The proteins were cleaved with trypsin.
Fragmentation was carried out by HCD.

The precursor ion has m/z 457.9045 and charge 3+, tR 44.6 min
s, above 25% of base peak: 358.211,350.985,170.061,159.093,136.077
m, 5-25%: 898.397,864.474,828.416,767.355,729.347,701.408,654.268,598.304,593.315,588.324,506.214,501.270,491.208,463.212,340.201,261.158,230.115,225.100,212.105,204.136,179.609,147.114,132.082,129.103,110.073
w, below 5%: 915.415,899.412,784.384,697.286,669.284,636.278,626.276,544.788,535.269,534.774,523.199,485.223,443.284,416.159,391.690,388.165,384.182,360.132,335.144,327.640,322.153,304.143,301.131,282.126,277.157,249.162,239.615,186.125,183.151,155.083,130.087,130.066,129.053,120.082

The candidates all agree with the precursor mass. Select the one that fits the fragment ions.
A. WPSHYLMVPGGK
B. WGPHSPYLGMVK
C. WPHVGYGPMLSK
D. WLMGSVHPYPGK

Answer: A

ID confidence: very high, 99%
Fragment matches:
Imm-H	110.073
y1-H2O	129.103
y1-NH3	130.087
Imm-Y	136.077
y1	147.114
internal PG	155.083
Imm-W	159.093
y4²⁺	179.609
y2-H2O	186.125
y2	204.136
internal PGG	212.105
internal SH	225.100
internal YL-CO	249.162
y3	261.158
internal YL	277.157
internal HY	301.131
internal PSH-H2O	304.143
internal PSH	322.153
y4-H2O	340.201
y4	358.211
internal SHY	388.165
internal PSHY	485.223
y9²⁺	501.270
y10²⁺	544.788
y6	588.324
y11²⁺	593.315
internal PSHYL	598.304
y7	701.408
internal PSHYLM	729.347
b6	784.384
y8	864.474